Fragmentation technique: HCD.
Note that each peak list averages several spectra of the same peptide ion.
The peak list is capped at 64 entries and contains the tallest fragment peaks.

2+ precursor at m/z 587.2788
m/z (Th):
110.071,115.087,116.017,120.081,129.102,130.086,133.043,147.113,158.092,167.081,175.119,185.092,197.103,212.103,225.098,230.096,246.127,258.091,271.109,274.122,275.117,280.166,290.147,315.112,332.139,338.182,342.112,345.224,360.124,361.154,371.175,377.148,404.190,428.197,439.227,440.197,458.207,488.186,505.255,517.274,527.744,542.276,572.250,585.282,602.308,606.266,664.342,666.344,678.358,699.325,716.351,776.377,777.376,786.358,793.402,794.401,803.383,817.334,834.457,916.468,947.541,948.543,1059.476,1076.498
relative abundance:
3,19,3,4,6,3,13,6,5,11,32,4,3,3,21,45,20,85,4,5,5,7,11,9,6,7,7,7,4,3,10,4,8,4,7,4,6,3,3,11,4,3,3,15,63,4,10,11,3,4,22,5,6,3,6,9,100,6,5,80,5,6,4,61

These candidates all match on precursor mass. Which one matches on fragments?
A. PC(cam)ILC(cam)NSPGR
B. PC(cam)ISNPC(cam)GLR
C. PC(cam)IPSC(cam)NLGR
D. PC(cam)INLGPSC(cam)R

B, that is, PC(cam)ISNPC(cam)GLR.

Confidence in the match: 0.99
Explained peaks: immonium C(cam) (133.043), y1-NH3 (158.092), y1 (175.119), internal NP (212.103), a2 (230.096), internal C(cam)I-CO (246.127), b2 (258.091), internal C(cam)I (274.122), internal PC(cam)G (315.112), y3 (345.224), internal C(cam)IS (361.154), b3 (371.175), internal PC(cam)GL (428.197), b4-H2O (440.197), b4 (458.207), y4 (505.255), b5 (572.250), y5-NH3 (585.282), y5 (602.308), y6-NH3 (699.325), y6 (716.351), y7-NH3 (786.358), y7 (803.383), y8 (916.468), y9-NH3 (1059.476), y9 (1076.498)